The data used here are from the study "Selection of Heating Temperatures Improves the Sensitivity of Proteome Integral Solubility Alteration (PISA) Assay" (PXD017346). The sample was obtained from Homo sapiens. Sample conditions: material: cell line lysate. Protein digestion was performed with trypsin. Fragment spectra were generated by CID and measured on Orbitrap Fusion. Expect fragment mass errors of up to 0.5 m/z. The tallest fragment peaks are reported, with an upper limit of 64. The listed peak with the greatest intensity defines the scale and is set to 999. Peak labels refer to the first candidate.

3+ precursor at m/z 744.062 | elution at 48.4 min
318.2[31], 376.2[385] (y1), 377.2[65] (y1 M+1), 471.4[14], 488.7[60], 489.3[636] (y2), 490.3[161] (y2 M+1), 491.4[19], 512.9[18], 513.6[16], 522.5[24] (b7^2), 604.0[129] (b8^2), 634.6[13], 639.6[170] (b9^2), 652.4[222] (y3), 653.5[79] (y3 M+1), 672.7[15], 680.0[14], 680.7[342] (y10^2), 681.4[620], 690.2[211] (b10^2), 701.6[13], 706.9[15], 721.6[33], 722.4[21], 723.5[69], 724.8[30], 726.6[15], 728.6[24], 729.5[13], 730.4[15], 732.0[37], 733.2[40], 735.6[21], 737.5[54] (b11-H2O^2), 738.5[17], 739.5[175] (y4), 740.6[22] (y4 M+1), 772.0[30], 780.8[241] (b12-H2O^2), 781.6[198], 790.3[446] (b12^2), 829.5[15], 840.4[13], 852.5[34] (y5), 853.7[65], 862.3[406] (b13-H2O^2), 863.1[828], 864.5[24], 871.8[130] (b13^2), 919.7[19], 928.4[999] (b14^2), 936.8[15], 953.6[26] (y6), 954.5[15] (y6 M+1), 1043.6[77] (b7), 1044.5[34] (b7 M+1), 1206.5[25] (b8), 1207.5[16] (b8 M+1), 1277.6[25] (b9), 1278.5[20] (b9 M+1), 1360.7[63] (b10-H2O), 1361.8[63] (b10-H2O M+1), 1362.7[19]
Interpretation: [+229.1629]-EDYSFTAYATISYLK[+229.1629] (confidence 99%)
PTMs: a TMT 6/10/11-plex tag on the N-terminus and a TMT 6/10/11-plex tag on K15
Chemical formula: C99[13C]8H158N18[15N]2O31
Bond coverage: 9 of 14
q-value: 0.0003
Species: Homo sapiens
Stretches of unproven order: E1-F5, T6-A7